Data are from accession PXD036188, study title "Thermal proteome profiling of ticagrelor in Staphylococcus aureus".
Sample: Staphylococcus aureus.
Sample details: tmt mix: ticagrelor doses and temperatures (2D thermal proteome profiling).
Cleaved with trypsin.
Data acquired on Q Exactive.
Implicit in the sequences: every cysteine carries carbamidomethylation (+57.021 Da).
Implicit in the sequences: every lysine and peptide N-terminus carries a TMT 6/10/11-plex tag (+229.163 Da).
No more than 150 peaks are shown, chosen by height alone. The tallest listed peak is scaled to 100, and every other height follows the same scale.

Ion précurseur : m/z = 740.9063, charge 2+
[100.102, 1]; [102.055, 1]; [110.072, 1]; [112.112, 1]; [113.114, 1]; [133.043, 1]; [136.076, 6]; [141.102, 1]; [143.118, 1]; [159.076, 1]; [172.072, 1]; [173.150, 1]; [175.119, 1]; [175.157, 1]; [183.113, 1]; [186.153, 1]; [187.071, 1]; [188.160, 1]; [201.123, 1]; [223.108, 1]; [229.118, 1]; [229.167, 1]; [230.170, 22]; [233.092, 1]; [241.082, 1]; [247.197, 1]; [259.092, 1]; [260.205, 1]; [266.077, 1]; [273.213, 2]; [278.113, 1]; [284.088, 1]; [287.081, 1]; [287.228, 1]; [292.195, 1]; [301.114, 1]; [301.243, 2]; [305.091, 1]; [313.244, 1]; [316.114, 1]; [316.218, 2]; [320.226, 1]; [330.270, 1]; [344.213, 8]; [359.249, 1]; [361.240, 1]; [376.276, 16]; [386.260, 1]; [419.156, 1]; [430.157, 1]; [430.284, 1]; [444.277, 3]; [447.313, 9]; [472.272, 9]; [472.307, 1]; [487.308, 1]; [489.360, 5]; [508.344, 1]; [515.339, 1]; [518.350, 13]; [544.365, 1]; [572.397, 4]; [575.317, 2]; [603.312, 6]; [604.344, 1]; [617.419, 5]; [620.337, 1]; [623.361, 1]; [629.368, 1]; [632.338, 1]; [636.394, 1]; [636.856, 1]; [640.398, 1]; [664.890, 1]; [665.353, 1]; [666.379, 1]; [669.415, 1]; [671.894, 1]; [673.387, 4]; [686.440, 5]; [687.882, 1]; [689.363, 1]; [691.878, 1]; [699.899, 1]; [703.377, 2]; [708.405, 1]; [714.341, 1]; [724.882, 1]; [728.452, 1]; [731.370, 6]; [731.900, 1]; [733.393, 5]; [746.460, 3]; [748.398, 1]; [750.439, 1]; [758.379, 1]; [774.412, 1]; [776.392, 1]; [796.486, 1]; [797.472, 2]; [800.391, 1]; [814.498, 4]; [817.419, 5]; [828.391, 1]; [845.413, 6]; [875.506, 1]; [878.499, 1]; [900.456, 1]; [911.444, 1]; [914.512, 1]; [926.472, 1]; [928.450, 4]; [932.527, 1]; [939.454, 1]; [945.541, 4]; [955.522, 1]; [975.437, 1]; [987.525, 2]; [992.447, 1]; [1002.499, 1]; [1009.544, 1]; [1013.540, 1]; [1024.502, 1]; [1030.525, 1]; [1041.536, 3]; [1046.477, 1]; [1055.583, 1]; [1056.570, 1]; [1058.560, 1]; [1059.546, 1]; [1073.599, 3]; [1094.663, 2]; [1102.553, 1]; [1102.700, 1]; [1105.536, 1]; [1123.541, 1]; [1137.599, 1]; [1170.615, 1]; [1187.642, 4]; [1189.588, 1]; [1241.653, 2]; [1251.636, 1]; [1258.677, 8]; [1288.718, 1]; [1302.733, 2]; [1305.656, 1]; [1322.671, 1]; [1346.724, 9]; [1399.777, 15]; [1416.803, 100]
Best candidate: NQMQNM[Oxidation]LK
Estimated confidence: confident, 99%
Formula: C56[13C]8H111N15[15N]2O18S2
Error: +2.5 ppm
Matched intensity: 33%
Observed mass: 1479.798 Da
Peak annotations: cleaved tag 230.170 | a1 316.218 | b1 344.213 | y1-NH3 359.249 | y1 376.276 | a2 444.277 | b2 472.272 | y2 489.360 | y3-CH4SO 572.397 | a3 575.317 | b3 603.312 | y3 636.394 | y4-CH4SO 686.440 | a4 703.377 | b4-NH3 714.341 | b4 731.370 | precursor-H2O²⁺ 731.900 | y4 750.439 | y5-CH4SO 814.498 | a5 817.419 | b5-NH3 828.391 | b5 845.413 | y5 878.499 | b6-CH4SO 928.450 | y6-CH4SO 945.541 | b6 992.447 | y6 1009.544 | b7-CH4SO 1041.536 | y7-CH4SO 1073.599 | b7 1105.536 | y7 1137.599